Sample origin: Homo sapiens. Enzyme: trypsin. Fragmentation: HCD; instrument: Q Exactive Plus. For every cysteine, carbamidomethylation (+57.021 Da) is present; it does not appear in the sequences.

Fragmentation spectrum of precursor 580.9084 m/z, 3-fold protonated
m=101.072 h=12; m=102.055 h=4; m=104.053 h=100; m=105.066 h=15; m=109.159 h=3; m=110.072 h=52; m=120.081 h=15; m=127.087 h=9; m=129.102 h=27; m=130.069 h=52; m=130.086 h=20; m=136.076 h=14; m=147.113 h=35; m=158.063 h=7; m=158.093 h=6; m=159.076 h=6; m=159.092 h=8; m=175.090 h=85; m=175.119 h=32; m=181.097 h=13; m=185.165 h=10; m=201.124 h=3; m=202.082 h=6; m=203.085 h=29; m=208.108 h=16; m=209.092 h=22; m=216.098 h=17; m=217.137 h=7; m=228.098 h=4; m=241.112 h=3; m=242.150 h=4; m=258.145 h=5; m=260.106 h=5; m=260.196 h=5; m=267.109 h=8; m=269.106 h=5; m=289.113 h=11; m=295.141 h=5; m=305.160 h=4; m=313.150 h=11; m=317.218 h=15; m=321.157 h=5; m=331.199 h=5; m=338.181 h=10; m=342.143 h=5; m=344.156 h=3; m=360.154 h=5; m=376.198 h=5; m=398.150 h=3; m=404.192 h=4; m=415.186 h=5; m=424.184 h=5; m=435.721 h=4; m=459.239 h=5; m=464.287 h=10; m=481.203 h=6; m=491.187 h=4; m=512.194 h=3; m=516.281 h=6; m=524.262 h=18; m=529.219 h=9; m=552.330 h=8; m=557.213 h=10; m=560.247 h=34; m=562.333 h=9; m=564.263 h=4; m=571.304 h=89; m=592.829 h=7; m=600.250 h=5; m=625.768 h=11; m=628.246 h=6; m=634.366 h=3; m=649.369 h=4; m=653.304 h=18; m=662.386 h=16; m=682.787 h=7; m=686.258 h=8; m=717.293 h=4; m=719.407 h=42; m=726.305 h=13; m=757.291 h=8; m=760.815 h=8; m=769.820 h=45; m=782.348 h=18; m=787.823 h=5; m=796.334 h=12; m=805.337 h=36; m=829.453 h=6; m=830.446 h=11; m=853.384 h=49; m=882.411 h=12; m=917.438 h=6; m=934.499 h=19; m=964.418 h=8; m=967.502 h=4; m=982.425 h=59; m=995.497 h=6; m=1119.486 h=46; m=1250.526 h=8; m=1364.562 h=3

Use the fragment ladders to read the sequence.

Neutral precursor mass: 1739.703 Da, from m/z 580.9084 at charge 3+.

In the y series, reading runs from the C-terminus and begins at water plus a proton (19.018):
y1 175.119: +156.101 = R
y2 338.181: +163.062 = Y
y3 524.262: +186.081 = W
y4 653.304: +129.042 = E
y5 782.348: +129.044 = E
y6 853.384: +71.036 = A
y7 982.425: +129.041 = E
y8 1119.486: +137.061 = H
y9 1250.526: +131.040 = M
y10 1364.562: +114.036 = N
The gap from the last y ion to the whole peptide (MH+) is 376.15, which corresponds to an unread stretch

b series, N-terminal residue first, counted from a proton (1.007):
b2 203.085: +202.078 = tentatively A + M, or D + S, or T + T, order unknown
b 491.187: +288.102 = tentatively C(+57.02) + Q, order unknown

Across the two ladders, b 203.085 to the complement of y 1364.562: 174.07 = a gap consistent with S + S

Combined: [gap 202.078][gap 174.07]NMHEAEEWYR. These steps give only the mass of each gap.

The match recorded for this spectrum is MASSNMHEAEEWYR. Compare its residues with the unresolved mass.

The gap of 202.078 is MA, calculated 202.078.
The gap of 174.07 is SS, calculated 174.064.
Whole peptide: calculated 1739.703 Da, measured 1739.703.

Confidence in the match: confident
Ions assigned:
imm E	102.055
imm M	104.053
imm H	110.072
imm Y	136.076
y_1-NH3	158.093
int(AS)	159.076
imm W	159.092
a_2	175.090
y_1	175.119
int(SN)	202.082
b_2	203.085
int(MH-CO)	241.112
int(HE)	267.109
int(MH)	269.106
int(SSN)	289.113
y_2-NH3	321.157
y_2	338.181
int(ASSN)	360.154
int(MHE)	398.150
b_5	491.187
int(NMHE)	512.194
y_3	524.262
y_8^2	560.247
y_9^2	625.768
y_4	653.304
y_10^2	682.787
y_11-H2O^2	717.293
y_11^2	726.305
y_12-H2O^2	760.815
y_12^2	769.820
y_5	782.348
y_13-H2O^2	796.334
y_13^2	805.337
y_6	853.384
y_7-H2O	964.418
y_7	982.425
y_8	1119.486
y_9	1250.526
y_10	1364.562